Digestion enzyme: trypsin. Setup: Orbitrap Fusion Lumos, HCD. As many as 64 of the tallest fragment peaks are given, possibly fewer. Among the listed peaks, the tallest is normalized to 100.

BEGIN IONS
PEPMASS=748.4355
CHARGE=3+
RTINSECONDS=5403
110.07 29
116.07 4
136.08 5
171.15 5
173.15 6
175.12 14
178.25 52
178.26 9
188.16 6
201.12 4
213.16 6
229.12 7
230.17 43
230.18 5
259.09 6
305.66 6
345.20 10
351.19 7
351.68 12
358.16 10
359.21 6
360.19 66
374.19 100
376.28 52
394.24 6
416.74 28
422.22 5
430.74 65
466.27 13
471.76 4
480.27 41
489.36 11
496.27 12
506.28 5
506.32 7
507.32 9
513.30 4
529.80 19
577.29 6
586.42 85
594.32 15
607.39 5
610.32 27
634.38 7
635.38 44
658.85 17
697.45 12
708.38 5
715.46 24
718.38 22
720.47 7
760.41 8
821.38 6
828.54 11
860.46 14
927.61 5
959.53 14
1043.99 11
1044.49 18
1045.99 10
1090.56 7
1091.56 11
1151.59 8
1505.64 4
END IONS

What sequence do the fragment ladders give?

The precursor at m/z 748.4355 with charge 3+ has a neutral mass of 2242.285 Da.

y series, C-terminal residue first, counted from water plus a proton (19.018):
y1 376.28: +357.26 = K(+229.16)
y2 489.36: +113.08 = L/I
y3 586.42: +97.06 = P
y4 715.46: +129.04 = E
y5 828.54: +113.08 = L/I
y6 927.61: +99.07 = V
Step from the final y ion to the whole peptide (MH+): 1315.68 = an open gap

b ladder, read from the N-terminal end, beginning with a proton (1.007):
b1 359.21: +358.20 = E with the terminal +229.16
b2 496.27: +137.06 = H
b3 610.32: +114.05 = N
b5 860.46: +250.14 = tentatively H + L/I, order unknown
b6 959.53: +99.07 = V

The complement of y 927.61 lies 357.16 from b 959.53: an open gap

Together the steps give [+229.1629]-EHN<gap 250.14>V<gap 357.16>VLEPLK[+229.1629], with each open stretch written as its mass. L stands for leucine or isoleucine, which have the same mass.

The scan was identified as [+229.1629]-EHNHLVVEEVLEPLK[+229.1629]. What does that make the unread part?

250.14 = HL (calculated 250.143)
357.16 = VEE (calculated 357.154)
Its calculated mass is 2242.273 Da, and the precursor gives 2242.285.

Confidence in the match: near certain
Matched peaks: y_1 = 376.28 | y_2 = 489.36 | y_3 = 586.42 | y_4 = 715.46 | y_5 = 828.54 | y_6 = 927.61 | b_1 = 359.21 | b_2 = 496.27 | b_3 = 610.32 | b_3^2 = 305.66 | b_4^2 = 374.19 | b_5 = 860.46 | b_5^2 = 430.74 | b_6 = 959.53 | b_6^2 = 480.27 | b_7^2 = 529.80 | b_8^2 = 594.32 | b_9^2 = 658.85 | b_10^2 = 708.38 | y_4-H2O = 697.45 | y_9-NH3^2 = 634.38 | b_5-NH3^2 = 422.22 | b_6-NH3^2 = 471.76 | internal VE-CO = 201.12 | internal LV = 213.16 | internal VE = 229.12 | internal EE = 259.09 | internal VEE = 358.16 | imm(H) = 110.07 | cleaved tag = 230.17